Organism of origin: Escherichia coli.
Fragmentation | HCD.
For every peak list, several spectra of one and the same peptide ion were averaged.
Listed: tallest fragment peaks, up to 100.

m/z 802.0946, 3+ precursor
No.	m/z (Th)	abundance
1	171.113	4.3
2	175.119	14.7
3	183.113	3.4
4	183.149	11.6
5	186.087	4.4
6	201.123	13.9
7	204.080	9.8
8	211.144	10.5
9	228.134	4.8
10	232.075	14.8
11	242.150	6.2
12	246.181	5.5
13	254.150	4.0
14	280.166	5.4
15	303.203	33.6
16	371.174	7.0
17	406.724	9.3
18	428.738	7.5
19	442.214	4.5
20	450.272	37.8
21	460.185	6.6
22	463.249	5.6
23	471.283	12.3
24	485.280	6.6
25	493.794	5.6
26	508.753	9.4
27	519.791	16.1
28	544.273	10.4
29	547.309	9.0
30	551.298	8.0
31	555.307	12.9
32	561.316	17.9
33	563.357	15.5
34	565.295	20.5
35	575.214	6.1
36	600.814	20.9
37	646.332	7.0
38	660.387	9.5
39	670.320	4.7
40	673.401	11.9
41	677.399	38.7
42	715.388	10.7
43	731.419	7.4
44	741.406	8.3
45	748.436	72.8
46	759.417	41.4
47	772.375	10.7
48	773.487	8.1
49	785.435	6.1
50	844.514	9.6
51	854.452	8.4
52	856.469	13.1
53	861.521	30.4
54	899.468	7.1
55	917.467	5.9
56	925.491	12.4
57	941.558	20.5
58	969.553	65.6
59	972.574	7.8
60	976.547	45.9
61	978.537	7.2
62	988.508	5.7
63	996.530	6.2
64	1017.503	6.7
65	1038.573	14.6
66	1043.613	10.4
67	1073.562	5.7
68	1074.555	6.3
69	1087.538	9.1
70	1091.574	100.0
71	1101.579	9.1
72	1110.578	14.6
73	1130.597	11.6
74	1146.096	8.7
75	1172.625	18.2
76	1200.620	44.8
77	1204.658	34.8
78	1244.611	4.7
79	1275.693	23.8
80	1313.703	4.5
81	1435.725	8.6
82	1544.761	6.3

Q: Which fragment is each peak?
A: 1091.574: y10, 748.436: y7, 969.553: b9, 976.547: y9, 1200.620: b11, 759.417: b7, 677.399: y6, 450.272: y4, 1204.658: y11, 303.203: y3, 861.521: y8, 1275.693: y12, 600.814: b11^2, 565.295: b10^2, 941.558: a9, 1172.625: a11, 561.316: b5, 563.357: y5, 232.075: internal C(cam)A, 1110.578: y20^2, 856.469: b8, 183.149: internal PL-28, 211.144: internal PL, 204.080: internal C(cam)A-28, 1101.579: y20-18^2, 1146.096: y21^2, 1435.725: y13, 741.406: b7-18, 428.738: b8^2, 731.419: a7, 371.174: internal PLC(cam), 485.280: b9^2, 460.185: internal C(cam)ALD, 1074.555: y10-17, 242.150: b3, 1073.562: y10-18, 246.181: y2, 228.134: internal NL, 670.320: internal PLC(cam)ALD, 442.214: internal PLC(cam)A, 1313.703: b12, 186.087: internal AN

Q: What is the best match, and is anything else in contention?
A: {"IAGYRPTPLC(cam)ALDDLANLFGVK": "99%"}

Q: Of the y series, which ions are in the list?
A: y2, y3, y4, y5, y6, y7, y8, y9, y10, y11, y12, y13, y20 and y21.